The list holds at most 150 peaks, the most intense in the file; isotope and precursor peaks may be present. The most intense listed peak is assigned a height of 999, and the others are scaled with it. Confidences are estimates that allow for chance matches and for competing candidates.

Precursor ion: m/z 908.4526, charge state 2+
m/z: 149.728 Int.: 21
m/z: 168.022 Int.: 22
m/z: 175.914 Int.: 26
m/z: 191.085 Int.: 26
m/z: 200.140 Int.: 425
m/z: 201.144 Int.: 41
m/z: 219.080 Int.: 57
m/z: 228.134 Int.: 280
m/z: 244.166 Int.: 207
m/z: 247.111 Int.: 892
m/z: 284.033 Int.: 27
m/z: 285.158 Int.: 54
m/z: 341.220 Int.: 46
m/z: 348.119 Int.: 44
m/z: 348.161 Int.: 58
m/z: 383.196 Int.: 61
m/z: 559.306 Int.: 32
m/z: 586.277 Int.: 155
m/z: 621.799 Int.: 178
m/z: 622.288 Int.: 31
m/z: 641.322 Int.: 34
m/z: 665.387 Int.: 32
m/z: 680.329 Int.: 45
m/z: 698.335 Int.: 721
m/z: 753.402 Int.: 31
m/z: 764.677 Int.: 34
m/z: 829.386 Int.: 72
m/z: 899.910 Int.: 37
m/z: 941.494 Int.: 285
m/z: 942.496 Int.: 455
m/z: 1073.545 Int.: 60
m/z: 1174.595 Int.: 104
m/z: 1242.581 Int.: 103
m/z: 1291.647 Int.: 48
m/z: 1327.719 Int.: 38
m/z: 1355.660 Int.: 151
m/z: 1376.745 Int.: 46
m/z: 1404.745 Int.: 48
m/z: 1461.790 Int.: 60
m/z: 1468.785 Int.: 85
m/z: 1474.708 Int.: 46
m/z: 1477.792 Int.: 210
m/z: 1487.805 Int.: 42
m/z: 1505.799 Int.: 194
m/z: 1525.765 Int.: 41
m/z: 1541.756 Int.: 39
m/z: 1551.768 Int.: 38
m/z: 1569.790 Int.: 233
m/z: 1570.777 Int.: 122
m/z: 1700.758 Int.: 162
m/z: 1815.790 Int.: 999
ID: M[+15.9949]AEAALDRPAEALLTPM (98%)
Modifications: oxidation on M1 | Molecular formula: C77H130N20O26S2 | Calculated mass: 1814.8907 Da | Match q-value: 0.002 | Termini: one end was not made by the enzyme
Assigned peaks: a2 (191.085) | b2 (219.080) | y2 (247.111) | b3 (348.119) | y3 (348.161) | b11^2+ (586.277) | b12^2+ (621.799) | y9 (942.496) | b12 (1242.581) | b13 (1355.660) | b14-64 (1404.745) | y14 (1468.785) | b15-64 (1505.799) | b15-18 (1551.768) | b15 (1569.790)

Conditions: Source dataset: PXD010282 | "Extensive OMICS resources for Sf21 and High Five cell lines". Organisms in this study: Spodoptera frugiperda and Trichoplusia ni. Recorded for this sample: strain: High Five; material: cells; extract: tryptic peptides, high pH reversed-phase prefractionated; method: MaxQuant Andromeda peak list, HCD FTMS. enzyme=trypsin. Fragment m/z values are singly charged equivalents where a charge could be assigned, and as recorded otherwise.